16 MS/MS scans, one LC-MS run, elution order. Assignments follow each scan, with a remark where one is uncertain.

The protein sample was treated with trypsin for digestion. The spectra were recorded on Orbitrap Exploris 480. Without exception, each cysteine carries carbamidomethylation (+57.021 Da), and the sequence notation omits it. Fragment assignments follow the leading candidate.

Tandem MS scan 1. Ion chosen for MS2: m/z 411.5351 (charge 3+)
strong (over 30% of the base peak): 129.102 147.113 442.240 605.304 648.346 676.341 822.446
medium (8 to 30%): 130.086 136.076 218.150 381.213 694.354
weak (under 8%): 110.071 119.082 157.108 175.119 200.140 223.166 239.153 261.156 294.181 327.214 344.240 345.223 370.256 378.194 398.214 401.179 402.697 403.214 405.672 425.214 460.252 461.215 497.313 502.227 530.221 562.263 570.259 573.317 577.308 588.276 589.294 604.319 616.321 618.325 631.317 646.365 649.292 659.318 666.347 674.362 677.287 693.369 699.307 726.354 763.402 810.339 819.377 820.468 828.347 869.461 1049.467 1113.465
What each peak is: 129.102 -> y_1-H2O, 147.113 -> y_1, 130.086 -> y_1-NH3, 136.076 -> imm Y, 110.071 -> imm H, 828.347 -> y_8, 398.214 -> y_4, 810.339 -> y_8-H2O, 699.307 -> y_7, 261.156 -> y_3, 570.259 -> y_6, 405.672 -> y_8-H2O²⁺
Plausible peptides:
- KYIEEGN(deam)HGGK (confidence 80%)

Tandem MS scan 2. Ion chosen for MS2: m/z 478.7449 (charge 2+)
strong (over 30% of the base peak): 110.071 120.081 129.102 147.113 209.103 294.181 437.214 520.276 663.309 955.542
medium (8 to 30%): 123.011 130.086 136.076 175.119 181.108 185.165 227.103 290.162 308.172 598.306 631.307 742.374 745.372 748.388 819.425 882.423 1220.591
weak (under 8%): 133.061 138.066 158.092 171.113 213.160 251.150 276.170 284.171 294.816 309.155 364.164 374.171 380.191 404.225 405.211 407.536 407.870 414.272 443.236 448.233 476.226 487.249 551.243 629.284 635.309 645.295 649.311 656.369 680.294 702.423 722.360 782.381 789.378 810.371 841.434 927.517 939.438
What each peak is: 110.071 -> imm H, 520.276 -> y_4, 209.103 -> b_2, 129.102 -> y_1-H2O, 437.214 -> b_4, 294.181 -> y_2, 120.081 -> imm F, 663.309 -> b_6, 147.113 -> y_1, 819.425 -> y_7, 181.108 -> a_2, 130.086 -> y_1-NH3, 748.388 -> y_6, 308.172 -> b_3, 227.103 -> internal EP, 290.162 -> b_3-H2O, 631.307 -> y_5-H2O, 276.170 -> y_2-H2O, 374.171 -> internal PEF, 782.381 -> a_7, 810.371 -> b_7, 405.211 -> y_3-H2O, 171.113 -> internal AV, 645.295 -> b_6-H2O
Plausible peptides:
- HAVEPEFK (confidence 99%)
PTMs: none
Chemical formula: C44H65N11O13
Calculated monoisotopic mass: 955.4763 Da
Cleavages seen: 6 of 7

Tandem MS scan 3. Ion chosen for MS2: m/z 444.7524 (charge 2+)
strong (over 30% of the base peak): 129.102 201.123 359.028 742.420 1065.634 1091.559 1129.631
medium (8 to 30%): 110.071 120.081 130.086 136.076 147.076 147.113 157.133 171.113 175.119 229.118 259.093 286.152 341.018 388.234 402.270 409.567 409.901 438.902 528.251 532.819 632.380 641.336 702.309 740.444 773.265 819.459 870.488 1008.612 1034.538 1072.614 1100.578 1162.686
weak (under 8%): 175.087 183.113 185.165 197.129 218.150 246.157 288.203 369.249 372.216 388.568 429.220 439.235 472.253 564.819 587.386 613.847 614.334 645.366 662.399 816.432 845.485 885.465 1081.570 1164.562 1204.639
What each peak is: 201.123 -> y_2-NH3, 129.102 -> y_1-H2O, 147.113 -> y_1, 632.380 -> y_6, 402.270 -> y_4, 130.086 -> y_1-NH3, 372.216 -> y_7-NH3²⁺, 218.150 -> y_2
Plausible peptides:
- QQMVALAK (confidence 65%)

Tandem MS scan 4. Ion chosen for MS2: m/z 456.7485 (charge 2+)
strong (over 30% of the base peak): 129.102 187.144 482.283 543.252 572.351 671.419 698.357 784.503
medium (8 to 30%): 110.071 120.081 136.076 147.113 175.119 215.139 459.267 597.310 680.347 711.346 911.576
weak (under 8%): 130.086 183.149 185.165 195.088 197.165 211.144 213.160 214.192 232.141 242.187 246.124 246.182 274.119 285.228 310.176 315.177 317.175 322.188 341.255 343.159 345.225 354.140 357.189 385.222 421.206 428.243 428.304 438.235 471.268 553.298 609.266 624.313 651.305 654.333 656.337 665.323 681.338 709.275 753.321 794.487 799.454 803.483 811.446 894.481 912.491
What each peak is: 698.357 -> y_6, 187.144 -> a_2, 482.283 -> y_4, 597.310 -> y_5, 110.071 -> imm H, 215.139 -> b_2, 680.347 -> y_6-H2O, 175.119 -> y_1, 811.446 -> y_7, 345.225 -> y_3, 912.491 -> prec, 232.141 -> y_2, 681.338 -> y_6-NH3, 354.140 -> internal TDH
Plausible peptides:
- TITDHLGR (confidence 99%)
PTMs: none
Chemical formula: C38H65N13O13
Calculated monoisotopic mass: 911.4825 Da
Cleavages seen: 7 of 7

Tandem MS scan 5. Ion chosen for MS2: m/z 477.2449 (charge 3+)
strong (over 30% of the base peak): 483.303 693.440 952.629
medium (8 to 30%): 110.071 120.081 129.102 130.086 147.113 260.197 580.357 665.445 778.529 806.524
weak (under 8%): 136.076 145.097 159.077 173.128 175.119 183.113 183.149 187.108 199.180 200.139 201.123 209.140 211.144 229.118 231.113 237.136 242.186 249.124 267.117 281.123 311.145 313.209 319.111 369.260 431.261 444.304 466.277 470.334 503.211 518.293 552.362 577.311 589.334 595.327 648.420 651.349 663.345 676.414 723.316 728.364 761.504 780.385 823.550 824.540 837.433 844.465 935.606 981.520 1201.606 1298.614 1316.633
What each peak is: 110.071 -> imm H, 136.076 -> imm Y, 1201.606 -> y_10, 1316.633 -> y_11, 444.304 -> y_3, 175.119 -> y_1, 201.123 -> a_2, 981.520 -> y_8, 844.465 -> y_7, 728.364 -> y_6-NH3, 229.118 -> b_2, 313.209 -> y_2-H2O, 1298.614 -> y_11-H2O
Plausible peptides:
- IDGYHVEGDLRR (confidence 75%)

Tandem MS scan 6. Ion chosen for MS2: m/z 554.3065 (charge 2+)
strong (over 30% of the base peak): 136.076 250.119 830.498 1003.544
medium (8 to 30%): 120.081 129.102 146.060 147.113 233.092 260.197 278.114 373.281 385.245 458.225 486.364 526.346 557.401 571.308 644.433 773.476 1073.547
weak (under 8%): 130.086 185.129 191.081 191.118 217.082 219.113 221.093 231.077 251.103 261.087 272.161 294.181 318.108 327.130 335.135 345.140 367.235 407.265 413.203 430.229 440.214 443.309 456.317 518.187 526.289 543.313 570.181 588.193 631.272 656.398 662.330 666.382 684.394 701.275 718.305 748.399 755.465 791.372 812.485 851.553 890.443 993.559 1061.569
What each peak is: 830.498 -> y_8, 250.119 -> a_2, 136.076 -> imm Y, 644.433 -> y_6, 147.113 -> y_1, 373.281 -> y_3, 260.197 -> y_2, 278.114 -> b_2, 773.476 -> y_7, 385.245 -> internal SALL, 486.364 -> y_4, 129.102 -> y_1-H2O, 557.401 -> y_5, 272.161 -> internal SAL, 261.087 -> b_2-NH3, 130.086 -> y_1-NH3, 812.485 -> y_8-H2O, 993.559 -> y_9, 755.465 -> y_7-H2O, 345.140 -> internal GESA, 718.305 -> b_7-NH3, 318.108 -> b_3-NH3, 221.093 -> internal YG, 335.135 -> b_3, 217.082 -> internal ES, 185.129 -> internal AL
Plausible peptides:
- NYGESALLIK (confidence 99%)
PTMs: none
Chemical formula: C50H82N12O16
Calculated monoisotopic mass: 1106.5972 Da
Cleavages seen: 9 of 9

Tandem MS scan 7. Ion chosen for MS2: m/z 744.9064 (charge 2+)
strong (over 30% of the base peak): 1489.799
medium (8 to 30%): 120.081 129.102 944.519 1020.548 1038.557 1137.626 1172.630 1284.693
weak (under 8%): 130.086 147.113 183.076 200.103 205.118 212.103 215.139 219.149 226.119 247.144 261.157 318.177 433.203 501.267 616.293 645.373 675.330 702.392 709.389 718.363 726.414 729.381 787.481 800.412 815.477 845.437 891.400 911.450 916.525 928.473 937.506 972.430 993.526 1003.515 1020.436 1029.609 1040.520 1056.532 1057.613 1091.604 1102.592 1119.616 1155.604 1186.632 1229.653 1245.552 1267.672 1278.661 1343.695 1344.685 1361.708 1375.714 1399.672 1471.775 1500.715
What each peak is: 1020.548 -> b_9-H2O, 1038.557 -> b_9, 1137.626 -> b_10, 1284.693 -> b_11, 120.081 -> imm F, 1119.616 -> b_10-H2O, 726.414 -> b_6, 1343.695 -> y_12-NH3, 937.506 -> b_8, 205.118 -> y_2, 1267.672 -> b_11-NH3, 709.389 -> b_6-NH3
Plausible peptides:
- KLLEQNPNTVFVS (confidence 90%)
PTMs: none
Chemical formula: C67H109N17O21
Calculated monoisotopic mass: 1487.7984 Da
Cleavages seen: 5 of 12

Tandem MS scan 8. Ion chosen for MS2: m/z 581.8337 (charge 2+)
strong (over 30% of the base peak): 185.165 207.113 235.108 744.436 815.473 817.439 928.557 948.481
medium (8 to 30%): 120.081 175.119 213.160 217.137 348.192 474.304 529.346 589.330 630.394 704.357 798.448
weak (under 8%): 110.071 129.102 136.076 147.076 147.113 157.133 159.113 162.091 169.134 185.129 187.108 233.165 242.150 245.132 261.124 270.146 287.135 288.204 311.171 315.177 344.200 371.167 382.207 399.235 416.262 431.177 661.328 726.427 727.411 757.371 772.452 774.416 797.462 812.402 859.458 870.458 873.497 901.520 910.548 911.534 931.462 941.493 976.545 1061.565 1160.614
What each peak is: 815.473 -> y_7, 744.436 -> y_6, 207.113 -> a_2, 928.557 -> y_8, 235.108 -> b_2, 630.394 -> y_5, 798.448 -> y_7-NH3, 120.081 -> imm F, 175.119 -> y_1, 529.346 -> y_4, 348.192 -> b_3, 727.411 -> y_6-NH3, 416.262 -> y_3, 911.534 -> y_8-NH3, 185.129 -> internal IA, 157.133 -> internal IA-CO, 797.462 -> y_7-H2O, 726.427 -> y_6-H2O, 288.204 -> y_2, 399.235 -> y_3-NH3, 287.135 -> internal ANT, 242.150 -> internal IQ, 910.548 -> y_8-H2O
Plausible peptides:
- SFIANTIQLR (confidence 99%)
PTMs: none
Chemical formula: C52H87N15O15
Calculated monoisotopic mass: 1161.6506 Da
Cleavages seen: 8 of 9

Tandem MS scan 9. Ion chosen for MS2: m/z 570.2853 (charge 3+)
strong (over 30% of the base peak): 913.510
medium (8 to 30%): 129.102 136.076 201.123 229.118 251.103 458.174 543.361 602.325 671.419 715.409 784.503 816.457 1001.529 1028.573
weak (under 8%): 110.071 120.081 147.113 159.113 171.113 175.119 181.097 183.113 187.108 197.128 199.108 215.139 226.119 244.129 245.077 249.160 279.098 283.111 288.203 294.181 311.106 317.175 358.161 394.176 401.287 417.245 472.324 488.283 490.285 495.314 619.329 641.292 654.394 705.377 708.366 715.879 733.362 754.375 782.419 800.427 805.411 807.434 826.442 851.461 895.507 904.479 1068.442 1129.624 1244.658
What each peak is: 251.103 -> a_2, 1001.529 -> y_8, 136.076 -> imm Y, 129.102 -> y_1-H2O, 805.411 -> y_6, 715.879 -> y_12²⁺, 1129.624 -> y_9, 147.113 -> y_1, 1244.658 -> y_10, 619.329 -> y_5, 904.479 -> y_7, 279.098 -> b_2, 490.285 -> y_4
Plausible peptides:
- DYSVDKPVWEEITK (confidence 99%)
PTMs: none
Chemical formula: C78H117N17O26
Calculated monoisotopic mass: 1707.8356 Da
Cleavages seen: 9 of 13

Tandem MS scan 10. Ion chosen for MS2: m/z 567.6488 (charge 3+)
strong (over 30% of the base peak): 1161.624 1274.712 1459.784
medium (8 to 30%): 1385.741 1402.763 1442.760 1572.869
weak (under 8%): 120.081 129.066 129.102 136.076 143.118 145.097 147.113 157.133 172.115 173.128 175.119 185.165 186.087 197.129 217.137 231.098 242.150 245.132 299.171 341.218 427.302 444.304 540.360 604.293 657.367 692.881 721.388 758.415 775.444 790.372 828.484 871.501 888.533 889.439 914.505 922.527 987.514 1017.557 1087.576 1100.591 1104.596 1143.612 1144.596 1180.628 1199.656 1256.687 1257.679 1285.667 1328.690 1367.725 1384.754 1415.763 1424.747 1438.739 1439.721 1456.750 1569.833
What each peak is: 1459.784 -> y_13, 1161.624 -> y_10, 1274.712 -> y_11, 1572.869 -> y_14, 1402.763 -> y_12, 1442.760 -> y_13-NH3, 1385.741 -> y_12-NH3, 1104.596 -> y_9, 1144.596 -> y_10-NH3, 888.533 -> y_7, 299.171 -> b_4, 186.087 -> internal GQ, 175.119 -> y_1, 758.415 -> y_6-NH3, 1384.754 -> y_12-H2O, 242.150 -> b_3, 129.066 -> b_2, 1257.679 -> y_11-NH3, 775.444 -> y_6, 1143.612 -> y_10-H2O, 871.501 -> y_7-NH3, 1256.687 -> y_11-H2O, 657.367 -> y_5-NH3, 692.881 -> y_12-H2O²⁺, 721.388 -> y_13-H2O²⁺, 231.098 -> internal TE, 444.304 -> y_3, 1087.576 -> y_9-NH3
Plausible peptides:
- GALGQIGSELTTELRR (confidence 99%)
PTMs: none
Chemical formula: C71H125N23O25
Calculated monoisotopic mass: 1699.9217 Da
Cleavages seen: 10 of 15

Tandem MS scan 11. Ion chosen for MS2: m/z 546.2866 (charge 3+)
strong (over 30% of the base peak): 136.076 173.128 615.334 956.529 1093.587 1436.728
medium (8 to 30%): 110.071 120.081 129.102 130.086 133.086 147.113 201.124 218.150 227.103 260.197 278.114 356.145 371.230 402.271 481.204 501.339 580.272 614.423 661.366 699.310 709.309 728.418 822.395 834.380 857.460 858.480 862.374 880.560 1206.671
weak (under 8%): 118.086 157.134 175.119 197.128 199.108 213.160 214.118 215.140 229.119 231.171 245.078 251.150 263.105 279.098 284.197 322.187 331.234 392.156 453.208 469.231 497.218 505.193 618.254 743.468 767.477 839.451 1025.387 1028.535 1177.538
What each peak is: 173.128 -> a_2, 615.334 -> y_5, 1093.587 -> y_9, 1436.728 -> y_12, 956.529 -> y_8, 110.071 -> imm H, 201.124 -> b_2, 129.102 -> y_1-H2O, 481.204 -> internal N(deam)DLH, 857.460 -> y_7, 147.113 -> y_1, 371.230 -> y_3-H2O, 356.145 -> internal PEE, 1206.671 -> y_10, 728.418 -> y_6, 260.197 -> y_2, 130.086 -> y_1-NH3, 227.103 -> internal PE, 469.231 -> internal EIPE, 251.150 -> internal LH, 229.119 -> internal LN(deam), 199.108 -> internal PE-CO, 839.451 -> y_7-H2O
Plausible peptides:
- SLN(deam)DLHVEIPEELK (confidence 95%)
PTMs: deamidation on N3
Chemical formula: C72H117N17O26
Calculated monoisotopic mass: 1635.8356 Da
Cleavages seen: 9 of 13

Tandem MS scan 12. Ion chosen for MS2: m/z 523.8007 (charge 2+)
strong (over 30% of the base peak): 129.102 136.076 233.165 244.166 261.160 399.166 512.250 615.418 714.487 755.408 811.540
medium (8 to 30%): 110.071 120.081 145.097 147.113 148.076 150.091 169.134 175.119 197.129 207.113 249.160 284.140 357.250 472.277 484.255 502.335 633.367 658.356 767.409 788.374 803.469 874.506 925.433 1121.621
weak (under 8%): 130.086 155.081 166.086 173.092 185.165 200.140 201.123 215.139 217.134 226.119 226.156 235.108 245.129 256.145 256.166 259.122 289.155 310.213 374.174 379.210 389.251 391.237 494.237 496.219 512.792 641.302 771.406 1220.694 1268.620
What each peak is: 129.102 -> y_1-H2O, 803.469 -> y_7, 874.506 -> y_8, 147.113 -> y_1, 145.097 -> a_2, 633.367 -> y_5, 155.081 -> b_2-H2O, 173.092 -> b_2, 130.086 -> y_1-NH3, 226.119 -> b_3-H2O, 391.237 -> y_3
Plausible peptides:
- ATAGILEMIK (confidence 80%)

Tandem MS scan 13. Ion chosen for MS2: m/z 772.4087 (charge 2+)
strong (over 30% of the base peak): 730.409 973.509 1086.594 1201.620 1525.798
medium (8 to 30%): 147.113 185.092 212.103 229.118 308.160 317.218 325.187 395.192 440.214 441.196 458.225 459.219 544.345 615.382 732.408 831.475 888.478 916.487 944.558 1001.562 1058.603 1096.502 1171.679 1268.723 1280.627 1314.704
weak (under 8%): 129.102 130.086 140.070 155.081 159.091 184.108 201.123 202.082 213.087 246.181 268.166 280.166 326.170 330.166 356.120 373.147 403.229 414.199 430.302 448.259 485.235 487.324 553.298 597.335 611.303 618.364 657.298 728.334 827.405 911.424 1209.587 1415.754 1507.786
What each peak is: 1058.603 -> y_10, 831.475 -> y_8, 147.113 -> y_1, 732.408 -> y_7, 944.558 -> y_9, 1171.679 -> y_11, 129.102 -> y_1-H2O, 448.259 -> y_4, 618.364 -> y_6, 130.086 -> y_1-NH3, 356.120 -> b_4-NH3, 373.147 -> b_4, 202.082 -> b_2
Plausible peptides:
- SNGNINIVNGLGLMK (confidence 90%)
PTMs: none
Chemical formula: C65H114N20O21S
Calculated monoisotopic mass: 1542.8188 Da
Cleavages seen: 9 of 14

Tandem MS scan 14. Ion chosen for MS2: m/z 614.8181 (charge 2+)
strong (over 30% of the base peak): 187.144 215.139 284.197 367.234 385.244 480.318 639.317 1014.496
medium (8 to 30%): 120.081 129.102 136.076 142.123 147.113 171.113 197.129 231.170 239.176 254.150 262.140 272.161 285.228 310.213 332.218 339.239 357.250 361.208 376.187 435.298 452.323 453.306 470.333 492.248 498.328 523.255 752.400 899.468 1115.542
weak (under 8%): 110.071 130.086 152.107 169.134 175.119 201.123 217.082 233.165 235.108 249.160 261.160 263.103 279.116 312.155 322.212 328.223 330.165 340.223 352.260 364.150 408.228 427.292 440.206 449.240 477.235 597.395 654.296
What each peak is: 215.139 -> b_2, 187.144 -> a_2, 1014.496 -> y_8, 639.317 -> y_5, 1115.542 -> y_9, 120.081 -> imm F, 197.129 -> b_2-H2O, 752.400 -> y_6, 899.468 -> y_7, 492.248 -> y_4, 376.187 -> internal DFI, 262.140 -> y_2, 361.208 -> y_3, 129.102 -> y_1-H2O, 523.255 -> internal DFIF, 147.113 -> y_1, 312.155 -> b_3-H2O, 330.165 -> b_3, 477.235 -> b_4, 408.228 -> internal FIF, 364.150 -> internal TDF, 449.240 -> a_4, 130.086 -> y_1-NH3
Plausible peptides:
- LTDFIFMVDK (confidence 99%)
PTMs: none
Chemical formula: C58H89N11O16S
Calculated monoisotopic mass: 1227.6209 Da
Cleavages seen: 9 of 9

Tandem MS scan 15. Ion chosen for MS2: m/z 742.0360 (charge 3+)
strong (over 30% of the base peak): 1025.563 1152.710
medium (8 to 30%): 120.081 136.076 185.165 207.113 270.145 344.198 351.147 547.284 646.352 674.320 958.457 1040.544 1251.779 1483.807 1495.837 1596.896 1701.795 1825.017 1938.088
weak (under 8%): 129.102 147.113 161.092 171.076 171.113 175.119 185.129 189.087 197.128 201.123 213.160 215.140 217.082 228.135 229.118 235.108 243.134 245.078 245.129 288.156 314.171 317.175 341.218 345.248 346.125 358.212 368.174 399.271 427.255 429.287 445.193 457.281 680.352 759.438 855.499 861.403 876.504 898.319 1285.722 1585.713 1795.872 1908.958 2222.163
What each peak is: 136.076 -> imm Y, 646.352 -> y_6, 547.284 -> y_5, 759.438 -> y_7, 215.140 -> a_2, 175.119 -> y_1, 243.134 -> b_2
Plausible peptides:
- ELGQGLAYLDDGTMIVVESGR as its M+1 isotope (confidence 75%)

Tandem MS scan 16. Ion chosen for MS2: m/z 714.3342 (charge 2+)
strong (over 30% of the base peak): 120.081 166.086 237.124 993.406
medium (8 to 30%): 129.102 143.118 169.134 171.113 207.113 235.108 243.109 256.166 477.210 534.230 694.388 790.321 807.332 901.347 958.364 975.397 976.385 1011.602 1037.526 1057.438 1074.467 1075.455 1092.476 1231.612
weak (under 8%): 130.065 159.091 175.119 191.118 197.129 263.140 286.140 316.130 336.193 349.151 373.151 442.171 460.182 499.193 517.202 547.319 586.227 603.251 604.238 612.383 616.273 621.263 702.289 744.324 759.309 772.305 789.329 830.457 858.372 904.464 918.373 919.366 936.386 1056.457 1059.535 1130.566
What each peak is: 166.086 -> y_1, 237.124 -> y_2, 993.406 -> b_9, 120.081 -> imm F, 171.113 -> internal VA, 976.385 -> b_9-NH3, 207.113 -> a_2, 1075.455 -> b_10-NH3, 1092.476 -> b_10, 143.118 -> internal VA-CO, 975.397 -> b_9-H2O, 243.109 -> internal NQ, 235.108 -> b_2, 1074.467 -> b_10-H2O, 534.230 -> b_5, 477.210 -> b_4, 256.166 -> internal GVV, 790.321 -> b_7-NH3, 373.151 -> internal WEG, 936.386 -> b_8, 460.182 -> b_4-NH3, 159.091 -> imm W, 919.366 -> b_8-NH3, 918.373 -> b_8-H2O, 517.202 -> b_5-NH3, 621.263 -> b_6, 789.329 -> b_7-H2O, 604.238 -> b_6-NH3, 286.140 -> internal EGV, 316.130 -> internal WE, 336.193 -> y_3, 603.251 -> b_6-H2O, 349.151 -> b_3
Plausible peptides:
- SFNQGSWEGVVAF (confidence 99%)
PTMs: none
Chemical formula: C66H90N16O20
Calculated monoisotopic mass: 1426.6517 Da
Cleavages seen: 10 of 12